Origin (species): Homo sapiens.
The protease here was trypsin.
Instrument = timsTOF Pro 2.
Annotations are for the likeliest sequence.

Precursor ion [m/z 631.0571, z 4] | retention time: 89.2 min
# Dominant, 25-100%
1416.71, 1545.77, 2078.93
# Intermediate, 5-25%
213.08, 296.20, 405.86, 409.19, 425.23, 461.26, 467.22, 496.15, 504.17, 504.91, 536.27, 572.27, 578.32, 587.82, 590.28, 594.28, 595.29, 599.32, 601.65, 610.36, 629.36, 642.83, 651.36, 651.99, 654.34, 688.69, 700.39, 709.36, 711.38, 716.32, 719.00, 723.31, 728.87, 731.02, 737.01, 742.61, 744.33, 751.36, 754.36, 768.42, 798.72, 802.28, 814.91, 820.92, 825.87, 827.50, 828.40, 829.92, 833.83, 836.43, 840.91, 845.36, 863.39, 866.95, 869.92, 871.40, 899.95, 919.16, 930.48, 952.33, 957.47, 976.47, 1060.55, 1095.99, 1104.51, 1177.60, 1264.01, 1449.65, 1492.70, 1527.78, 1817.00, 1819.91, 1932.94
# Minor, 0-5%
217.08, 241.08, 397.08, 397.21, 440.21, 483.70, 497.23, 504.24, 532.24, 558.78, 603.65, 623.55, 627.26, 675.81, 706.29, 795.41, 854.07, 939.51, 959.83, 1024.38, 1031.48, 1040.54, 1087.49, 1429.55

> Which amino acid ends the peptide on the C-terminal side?
Arginine (R).

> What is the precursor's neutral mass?
(m/z − 1.00728) × 4 = 2520.199 Da.

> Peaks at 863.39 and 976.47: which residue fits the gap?
Observed difference: 113.08. Matching residue: leucine or isoleucine (L/I). Residue mass: 113.08.

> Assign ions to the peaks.
y3 (467.22); y4 (595.29); y8 (1060.55); y10(2+) (651.36); y11 (1416.71); y12 (1545.77); y13(2+) (829.92); y18(2+) (1104.51); b5 (590.28); b8 (863.39); b9 (976.47); b16(2+) (899.95); y9-H2O(2+) (578.32); y10-NH3(2+) (642.83); y12-H2O (1527.78); y13-H2O(2+) (820.92); y16-H2O(2+) (957.47); y17-NH3(2+) (1031.48); y18-NH3(2+) (1095.99); b3-H2O (296.20); b4-H2O (425.23); b5-H2O (572.27); b7-H2O (744.33); b8-H2O (845.36); b10-H2O (1087.49)

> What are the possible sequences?
ISIEM[Oxidation]N[Deamidated]GTLEDQLSHLKQYER (confidence 0.95)

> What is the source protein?
Alpha-actinin-4 (ACTN4, O43707), residues 675 to 695.